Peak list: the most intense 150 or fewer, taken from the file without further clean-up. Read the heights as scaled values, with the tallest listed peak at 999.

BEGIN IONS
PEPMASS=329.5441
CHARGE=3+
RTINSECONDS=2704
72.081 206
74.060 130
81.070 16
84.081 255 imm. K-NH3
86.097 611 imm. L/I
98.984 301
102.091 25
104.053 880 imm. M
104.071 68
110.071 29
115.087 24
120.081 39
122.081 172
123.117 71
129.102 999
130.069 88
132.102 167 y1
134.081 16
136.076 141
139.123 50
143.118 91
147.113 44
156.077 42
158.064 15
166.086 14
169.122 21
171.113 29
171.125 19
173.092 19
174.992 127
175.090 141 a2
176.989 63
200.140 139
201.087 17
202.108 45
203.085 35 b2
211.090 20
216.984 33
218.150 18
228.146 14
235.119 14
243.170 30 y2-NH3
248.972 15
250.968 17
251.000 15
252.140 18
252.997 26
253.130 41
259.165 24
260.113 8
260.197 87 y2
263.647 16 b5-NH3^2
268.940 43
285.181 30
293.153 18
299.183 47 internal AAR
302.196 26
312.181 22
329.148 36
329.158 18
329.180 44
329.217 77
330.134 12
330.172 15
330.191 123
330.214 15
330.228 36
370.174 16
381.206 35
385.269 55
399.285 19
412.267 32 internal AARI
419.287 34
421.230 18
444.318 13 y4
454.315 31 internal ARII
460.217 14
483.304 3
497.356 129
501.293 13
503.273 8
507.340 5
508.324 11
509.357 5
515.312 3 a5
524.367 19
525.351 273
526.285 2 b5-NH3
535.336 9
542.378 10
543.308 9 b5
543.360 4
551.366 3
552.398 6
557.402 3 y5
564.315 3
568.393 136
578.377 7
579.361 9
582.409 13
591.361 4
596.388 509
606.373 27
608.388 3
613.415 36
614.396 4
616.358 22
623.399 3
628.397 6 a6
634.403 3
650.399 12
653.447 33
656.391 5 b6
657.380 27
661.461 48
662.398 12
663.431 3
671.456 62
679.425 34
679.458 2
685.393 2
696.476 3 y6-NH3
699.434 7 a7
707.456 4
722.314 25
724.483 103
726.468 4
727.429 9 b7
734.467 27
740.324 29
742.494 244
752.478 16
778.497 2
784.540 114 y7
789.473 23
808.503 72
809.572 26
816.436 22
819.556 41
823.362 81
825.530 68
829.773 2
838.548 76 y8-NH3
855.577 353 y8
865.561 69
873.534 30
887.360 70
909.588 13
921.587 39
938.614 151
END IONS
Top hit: MAARIIAKL (prob. 80%)
Observed mass: 985.610 Da

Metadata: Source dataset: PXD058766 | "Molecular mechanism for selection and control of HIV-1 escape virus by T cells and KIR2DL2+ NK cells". Species in the dataset: Homo sapiens and Human immunodeficiency virus 1. The study examines how HLA-C*12:02-restricted CD8+ T cells select an HIV-1 Pol escape mutant (PolV472A) and how KIR2DL2+ NK cells recognise cells infected with it. HLA class I immunopeptidomes were profiled from CD4.221-C*12:02 cells infected with wild-type NL4-3 or the PolV472A mutant virus, each sample split into odd and even HPLC fraction pools. Which protease was used? None; the peptides were measured undigested. What were the spectra measured on? Q Exactive HF.